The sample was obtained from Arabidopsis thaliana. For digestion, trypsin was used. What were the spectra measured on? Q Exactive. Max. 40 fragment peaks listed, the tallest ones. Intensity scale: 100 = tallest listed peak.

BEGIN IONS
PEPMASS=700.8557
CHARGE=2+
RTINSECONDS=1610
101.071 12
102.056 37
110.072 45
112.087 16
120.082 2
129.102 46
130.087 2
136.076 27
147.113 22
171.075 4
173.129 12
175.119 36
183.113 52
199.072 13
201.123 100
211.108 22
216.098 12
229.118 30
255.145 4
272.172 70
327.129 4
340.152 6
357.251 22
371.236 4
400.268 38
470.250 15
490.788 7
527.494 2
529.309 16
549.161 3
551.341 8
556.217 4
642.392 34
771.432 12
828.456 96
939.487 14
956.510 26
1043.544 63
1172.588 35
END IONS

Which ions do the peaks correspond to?
175.119 y1
272.172 y2
400.268 y3
529.309 y4
642.392 y5
771.432 y6
828.456 y7
956.510 y8
1043.544 y9
1172.588 y10
229.118 b2
255.145 y2-NH3
939.487 y8-NH3
470.250 y8-NH3++
211.108 b2-H2O
340.152 b3-H2O
102.056 a1
201.123 a2
216.098 internal SQ
101.071 Imm-Q
112.087 Imm-R-NH3

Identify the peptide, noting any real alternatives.
EVESQGELEKPR
Certainty: almost certain

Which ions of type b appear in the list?
b2.

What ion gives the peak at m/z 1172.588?
m/z 1172.588 = y10; the last 10 residues (ESQGELEKPR), charge 1+.

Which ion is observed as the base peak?
m/z 201.123 is a2: the first 2 residues (EV), charge 1+, minus CO.